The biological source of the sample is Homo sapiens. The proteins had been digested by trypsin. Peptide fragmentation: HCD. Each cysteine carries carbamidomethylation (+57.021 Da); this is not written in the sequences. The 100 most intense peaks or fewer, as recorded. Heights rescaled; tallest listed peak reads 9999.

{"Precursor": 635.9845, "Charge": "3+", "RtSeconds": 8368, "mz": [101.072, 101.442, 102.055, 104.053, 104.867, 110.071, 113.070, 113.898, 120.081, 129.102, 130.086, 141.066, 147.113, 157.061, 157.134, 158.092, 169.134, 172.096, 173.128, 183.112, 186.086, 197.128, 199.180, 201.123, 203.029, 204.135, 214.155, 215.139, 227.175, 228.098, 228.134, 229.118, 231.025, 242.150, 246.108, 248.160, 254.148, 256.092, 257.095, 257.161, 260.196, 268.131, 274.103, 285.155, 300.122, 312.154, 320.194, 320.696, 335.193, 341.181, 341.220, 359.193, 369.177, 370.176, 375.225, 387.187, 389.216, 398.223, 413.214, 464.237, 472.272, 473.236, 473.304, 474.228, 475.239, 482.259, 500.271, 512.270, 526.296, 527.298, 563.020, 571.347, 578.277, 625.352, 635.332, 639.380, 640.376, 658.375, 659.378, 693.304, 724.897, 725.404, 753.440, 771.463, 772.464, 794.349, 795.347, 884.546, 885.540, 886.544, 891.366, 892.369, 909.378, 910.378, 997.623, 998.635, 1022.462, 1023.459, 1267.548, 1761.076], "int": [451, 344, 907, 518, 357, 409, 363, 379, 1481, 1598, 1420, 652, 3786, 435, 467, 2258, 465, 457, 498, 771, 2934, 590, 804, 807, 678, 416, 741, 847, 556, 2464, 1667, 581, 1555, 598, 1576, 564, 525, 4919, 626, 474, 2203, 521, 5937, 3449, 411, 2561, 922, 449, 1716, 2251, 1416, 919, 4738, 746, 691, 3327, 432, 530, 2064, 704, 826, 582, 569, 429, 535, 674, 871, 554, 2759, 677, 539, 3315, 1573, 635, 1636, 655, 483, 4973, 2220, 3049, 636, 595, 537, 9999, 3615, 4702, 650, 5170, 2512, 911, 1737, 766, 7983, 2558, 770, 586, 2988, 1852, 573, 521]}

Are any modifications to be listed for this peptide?
No.

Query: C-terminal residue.
Lysine, i.e. K.

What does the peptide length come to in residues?
18 amino acid residues.

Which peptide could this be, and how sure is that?
NAVQIISSALDTDNESTK - 99%

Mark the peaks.
  909.378 y8
  794.349 y7
  147.113 y1
  285.155 b3
  387.187 internal SALD
  693.304 y6
  1022.462 y9
  186.086 b2
  526.296 b5
  910.378 y8 M+1
  228.098 internal SSA-H2O
  158.092 a2
  413.214 b4
  1023.459 y9 M+1
  891.366 y8-H2O
  335.193 y3
  129.102 y1-H2O
  246.108 internal SSA
  578.277 y5
  130.086 y1-NH3
  341.220 internal VQI
  359.193 internal ISSA
  102.055 Imm-E
  892.369 y8-H2O M+1
  464.237 y4
  527.298 b5 M+1
  639.380 b6
  795.347 y7 M+1
  248.160 y2
  268.131 b3-NH3
  257.161 a3
  101.072 Imm-Q

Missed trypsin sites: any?
No missed sites.

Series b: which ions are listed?
b2, b3, b4, b5 and b6.